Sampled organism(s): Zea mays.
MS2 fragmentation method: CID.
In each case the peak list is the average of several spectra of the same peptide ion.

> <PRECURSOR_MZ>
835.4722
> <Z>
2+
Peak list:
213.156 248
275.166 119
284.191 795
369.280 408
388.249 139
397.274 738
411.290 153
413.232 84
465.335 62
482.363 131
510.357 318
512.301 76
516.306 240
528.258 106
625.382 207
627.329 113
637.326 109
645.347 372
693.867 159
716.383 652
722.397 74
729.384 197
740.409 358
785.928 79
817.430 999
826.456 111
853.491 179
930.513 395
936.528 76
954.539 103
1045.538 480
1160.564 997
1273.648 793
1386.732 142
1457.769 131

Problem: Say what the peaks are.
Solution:
275.166: y3 +GAK
388.249: y4 +L
516.306: y5 +Q
645.347: y6 +E
716.383: y7 +A
817.430: y8 +T
930.513: y9 +L
1045.538: y10 +D
1160.564: y11 +D
1273.648: y12 +L
637.326: y12^2
1386.732: y13 +I
693.867: y13^2
1457.769: y14 +A
729.384: y14^2
785.928: y15^2 +L
213.156: b2 +VL
284.191: b3 +A
397.274: b4 +I
510.357: b5 +L
625.382: b6 +D
740.409: b7 +D
853.491: b8 +L
954.539: b9 +T
722.397: b7-H2O
936.528: b9-H2O
369.280: a4
482.363: a5
826.456: precursor-H2O^2
411.290: internal-LAIL
413.232: internal-AILD

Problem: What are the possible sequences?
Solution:
#1 VLAILDDLTAEQLGAK: confident